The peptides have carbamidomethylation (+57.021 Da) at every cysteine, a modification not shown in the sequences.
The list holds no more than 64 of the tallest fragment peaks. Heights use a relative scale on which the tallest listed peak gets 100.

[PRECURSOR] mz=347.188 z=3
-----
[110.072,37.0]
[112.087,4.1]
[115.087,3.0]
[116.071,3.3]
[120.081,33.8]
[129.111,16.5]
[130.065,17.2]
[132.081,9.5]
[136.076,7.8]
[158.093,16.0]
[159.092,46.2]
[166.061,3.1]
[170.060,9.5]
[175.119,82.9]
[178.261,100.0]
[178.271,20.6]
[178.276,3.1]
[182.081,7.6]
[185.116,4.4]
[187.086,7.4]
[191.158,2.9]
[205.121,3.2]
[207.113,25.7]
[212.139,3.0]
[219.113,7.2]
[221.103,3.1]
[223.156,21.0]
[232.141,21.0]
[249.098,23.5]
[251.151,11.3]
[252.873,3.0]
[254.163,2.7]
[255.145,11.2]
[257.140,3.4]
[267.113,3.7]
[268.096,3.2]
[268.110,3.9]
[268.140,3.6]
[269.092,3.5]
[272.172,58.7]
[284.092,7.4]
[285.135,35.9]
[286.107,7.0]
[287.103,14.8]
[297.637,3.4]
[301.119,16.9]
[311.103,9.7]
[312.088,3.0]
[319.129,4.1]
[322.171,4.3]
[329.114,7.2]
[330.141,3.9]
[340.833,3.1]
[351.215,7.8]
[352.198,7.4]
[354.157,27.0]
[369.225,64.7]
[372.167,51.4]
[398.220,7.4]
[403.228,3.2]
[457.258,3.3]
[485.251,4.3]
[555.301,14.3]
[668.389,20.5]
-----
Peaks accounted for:
110.072	H immonium
112.087	R-NH3 immonium
120.081	F immonium
158.093	y1-NH3
159.092	W immonium
175.119	y1
185.116	y3(2+)
207.113	a2
223.156	int. HI-CO
251.151	int. HI
254.163	y2-H2O
255.145	y2-NH3
257.140	int. FH-CO
272.172	y2
285.135	int. FH
351.215	y3-H2O
352.198	y3-NH3
354.157	b3-H2O
369.225	y3
372.167	b3
398.220	int. FHI
403.228	y6(2+)
457.258	a4
485.251	b4
555.301	y4
668.389	y5
Assignment: SFHIWPPR
Conf.: 99%
Also possible: n/a
Calculated monoisotopic mass: 1038.5399 Da | Backbone bonds with an ion: 6 of 7 | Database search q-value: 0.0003 | Source protein: Ribose ABC transporter, substrate-binding protein (RHE_PD00087, Q8KIL5) | Location: 300-307 | Order not fixed by the main ion series: S1-F2

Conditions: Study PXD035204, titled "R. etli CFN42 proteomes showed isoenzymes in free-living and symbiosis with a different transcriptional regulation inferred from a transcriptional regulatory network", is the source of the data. The sample originates from Rhizobium etli CFN 42. Experimental condition: strain: CFN42; material: free-living cells; setting: free-living culture; time: 6 h growth; medium: minimal medium with ammonium chloride and succinate. Proteins were subjected to digestion with trypsin. These are HCD spectra acquired on LTQ.